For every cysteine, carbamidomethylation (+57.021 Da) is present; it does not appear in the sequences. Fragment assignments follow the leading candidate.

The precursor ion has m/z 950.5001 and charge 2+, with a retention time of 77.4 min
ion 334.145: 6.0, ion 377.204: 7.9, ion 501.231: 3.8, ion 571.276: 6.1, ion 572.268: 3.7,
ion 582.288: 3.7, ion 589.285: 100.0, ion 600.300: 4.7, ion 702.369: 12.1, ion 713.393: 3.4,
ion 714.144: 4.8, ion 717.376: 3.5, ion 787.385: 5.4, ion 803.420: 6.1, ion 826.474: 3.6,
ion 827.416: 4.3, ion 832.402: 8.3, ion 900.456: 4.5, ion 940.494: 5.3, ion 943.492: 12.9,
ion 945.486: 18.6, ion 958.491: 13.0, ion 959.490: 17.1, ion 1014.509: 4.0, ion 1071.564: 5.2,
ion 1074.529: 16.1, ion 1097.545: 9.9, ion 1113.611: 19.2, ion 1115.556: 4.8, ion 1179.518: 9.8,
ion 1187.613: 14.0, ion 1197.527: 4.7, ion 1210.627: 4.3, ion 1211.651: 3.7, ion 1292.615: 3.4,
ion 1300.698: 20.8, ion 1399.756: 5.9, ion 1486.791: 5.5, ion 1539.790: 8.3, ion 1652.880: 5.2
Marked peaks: 787.385 [y8] | 943.492 [y9 +R] | 1074.529 [y10 +M] | 1187.613 [y11 +L] | 1300.698 [y12 +L] | 1399.756 [y13 +V] | 1486.791 [y14 +S] | 501.231 [b5] | 600.300 [b6 +V] | 713.393 [b7 +L] | 826.474 [b8 +L] | 1113.611 [b10 +MR] | 1539.790 [b14] | 1652.880 [b15 +L] | 582.288 [b6-H2O] | 940.494 [b9-NH3]
Candidates:
1. AVDQSVLLMRPEAELSAA 0.99
Molecular formula: C81H138N22O28S | Calculated mass: 1898.9772 Da | Precursor error: +4.5 ppm | Bond coverage: 9 of 17 | Precursor neutral mass: 1898.986 Da

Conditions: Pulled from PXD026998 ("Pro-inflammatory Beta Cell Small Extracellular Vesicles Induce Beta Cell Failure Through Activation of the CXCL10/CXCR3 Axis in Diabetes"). Organism(s): Mus musculus. The sample: strain: MIN6; material: small extracellular vesicles from beta cells. Cleavage enzyme: trypsin. MS2 spectra: HCD, acquired on Orbitrap Fusion Lumos.